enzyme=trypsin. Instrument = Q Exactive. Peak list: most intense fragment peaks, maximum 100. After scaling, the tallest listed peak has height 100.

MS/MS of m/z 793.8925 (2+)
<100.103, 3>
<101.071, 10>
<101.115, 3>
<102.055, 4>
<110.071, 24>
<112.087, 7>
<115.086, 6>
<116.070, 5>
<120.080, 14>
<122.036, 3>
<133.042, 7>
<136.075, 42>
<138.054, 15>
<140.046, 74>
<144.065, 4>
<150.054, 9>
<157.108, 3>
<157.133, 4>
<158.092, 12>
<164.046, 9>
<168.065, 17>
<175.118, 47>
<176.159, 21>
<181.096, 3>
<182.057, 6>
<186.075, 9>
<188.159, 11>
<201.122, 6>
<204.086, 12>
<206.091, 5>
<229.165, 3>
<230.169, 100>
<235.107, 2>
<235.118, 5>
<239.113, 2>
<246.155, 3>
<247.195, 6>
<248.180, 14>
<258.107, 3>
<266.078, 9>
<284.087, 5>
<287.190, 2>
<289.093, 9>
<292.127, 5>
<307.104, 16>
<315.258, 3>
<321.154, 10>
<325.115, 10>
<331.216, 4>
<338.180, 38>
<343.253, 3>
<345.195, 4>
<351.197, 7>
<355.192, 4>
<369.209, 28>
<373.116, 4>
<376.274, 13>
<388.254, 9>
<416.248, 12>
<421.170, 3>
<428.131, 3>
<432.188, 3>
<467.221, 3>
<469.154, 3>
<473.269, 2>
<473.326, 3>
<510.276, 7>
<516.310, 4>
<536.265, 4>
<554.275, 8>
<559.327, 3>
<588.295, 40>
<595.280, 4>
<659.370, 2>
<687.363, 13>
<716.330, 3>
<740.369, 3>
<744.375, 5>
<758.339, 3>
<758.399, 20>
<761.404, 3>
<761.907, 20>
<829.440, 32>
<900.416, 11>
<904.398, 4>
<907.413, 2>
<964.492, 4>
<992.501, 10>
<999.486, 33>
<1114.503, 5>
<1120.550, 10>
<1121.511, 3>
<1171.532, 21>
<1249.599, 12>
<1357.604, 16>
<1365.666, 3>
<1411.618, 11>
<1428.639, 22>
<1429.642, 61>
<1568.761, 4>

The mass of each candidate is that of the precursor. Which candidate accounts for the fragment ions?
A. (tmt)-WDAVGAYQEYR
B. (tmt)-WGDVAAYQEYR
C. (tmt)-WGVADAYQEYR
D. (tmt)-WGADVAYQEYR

B. Ion matches (b and y): 12 for A, 18 for B, 14 for C and 14 for D.

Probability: 99%
Explained peaks:
  101.071 imm. Q
  102.055 imm. E
  112.087 imm. R-NH3
  136.075 imm. Y
  157.108 y(1)-H2O
  158.092 y(1)-NH3
  175.118 y(1)
  230.169 whole tag
  321.154 y(2)-NH3
  338.180 y(2)
  388.254 a(1)
  416.248 b(1)
  421.170 internal YQE
  467.221 y(3)
  473.269 b(2)
  588.295 b(3)
  595.280 y(4)
  659.370 a(4)
  687.363 b(4)
  758.339 y(5)
  758.399 b(5)
  829.440 b(6)
  900.416 y(7)
  992.501 b(7)
  999.486 y(8)
  1114.503 y(9)
  1120.550 b(8)
  1171.532 y(10)
  1249.599 b(9)